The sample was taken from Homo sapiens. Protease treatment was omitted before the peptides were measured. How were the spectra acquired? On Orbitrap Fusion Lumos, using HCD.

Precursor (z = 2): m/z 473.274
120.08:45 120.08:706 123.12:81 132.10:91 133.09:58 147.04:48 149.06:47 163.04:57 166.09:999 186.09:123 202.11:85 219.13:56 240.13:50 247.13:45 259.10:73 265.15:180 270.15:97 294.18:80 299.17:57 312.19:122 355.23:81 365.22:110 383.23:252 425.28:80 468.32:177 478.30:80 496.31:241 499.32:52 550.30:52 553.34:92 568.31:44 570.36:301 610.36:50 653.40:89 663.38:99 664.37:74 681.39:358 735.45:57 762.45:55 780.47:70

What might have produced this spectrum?
APTLLGQVF
Confidence: 99%

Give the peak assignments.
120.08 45 ?
120.08 706 imm(F)
123.12 81 ?
132.10 91 ?
133.09 58 ?
147.04 48 ?
149.06 47 ?
163.04 57 ?
166.09 999 y1+
186.09 123 internal-GQ
202.11 85 ?
219.13 56 ?
240.13 50 ?
247.13 45 ?
259.10 73 ?
265.15 180 y2+
270.15 97 b3+
294.18 80 internal-PTL-H2O
299.17 57 internal-LGQ
312.19 122 internal-PTL
355.23 81 a4+
365.22 110 b4-H2O+
383.23 252 b4+
425.28 80 internal-PTLL
468.32 177 a5+
478.30 80 b5-H2O+
496.31 241 b5+
499.32 52 ?
550.30 52 ?
553.34 92 b6+
568.31 44 ?
570.36 301 ?
610.36 50 internal-PTLLGQ
653.40 89 a7+
663.38 99 b7-H2O+
664.37 74 ?
681.39 358 b7+
735.45 57 ?
762.45 55 b8-H2O+
780.47 70 b8+

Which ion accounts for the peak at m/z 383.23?
What appears at m/z 383.23 is b4+, namely the first 4 residues (APTL), charge 1+.

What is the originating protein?
Rho guanine nucleotide exchange factor 40 (ARHGEF40, Q8TER5), residues 25 to 33.